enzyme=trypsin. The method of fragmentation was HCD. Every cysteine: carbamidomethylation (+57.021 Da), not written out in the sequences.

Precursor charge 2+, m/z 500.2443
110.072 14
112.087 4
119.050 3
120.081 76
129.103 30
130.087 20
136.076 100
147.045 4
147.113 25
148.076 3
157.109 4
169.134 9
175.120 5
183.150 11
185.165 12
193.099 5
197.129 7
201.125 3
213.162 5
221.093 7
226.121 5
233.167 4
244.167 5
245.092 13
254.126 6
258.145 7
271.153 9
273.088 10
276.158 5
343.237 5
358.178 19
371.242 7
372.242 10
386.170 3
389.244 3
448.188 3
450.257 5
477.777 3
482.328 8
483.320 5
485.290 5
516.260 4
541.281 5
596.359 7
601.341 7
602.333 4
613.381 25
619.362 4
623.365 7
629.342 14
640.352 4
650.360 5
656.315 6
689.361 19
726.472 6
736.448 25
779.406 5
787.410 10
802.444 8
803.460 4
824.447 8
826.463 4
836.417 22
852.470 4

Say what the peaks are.
147.113 is y1+ +K | 276.158 is y2+ +E | 389.244 is y3+ +I | 650.360 is y5+ +NF | 779.406 is y6+ +E | 836.417 is y7+ +G | 221.093 is b2+ +YG | 129.103 is y1-H2O+ | 130.087 is y1-NH3+ | 258.145 is y2-H2O+ | 193.099 is a2+ | 448.188 is internal GENF | 120.081 is Imm-F | 136.076 is Imm-Y

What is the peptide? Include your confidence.
YGENFIEK (near certain)

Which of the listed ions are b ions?
b2.

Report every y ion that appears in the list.
y1, y2, y3, y5, y6 and y7.

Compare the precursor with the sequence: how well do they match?
By calculation the m/z is 500.2427, which means an error of +3.1 ppm.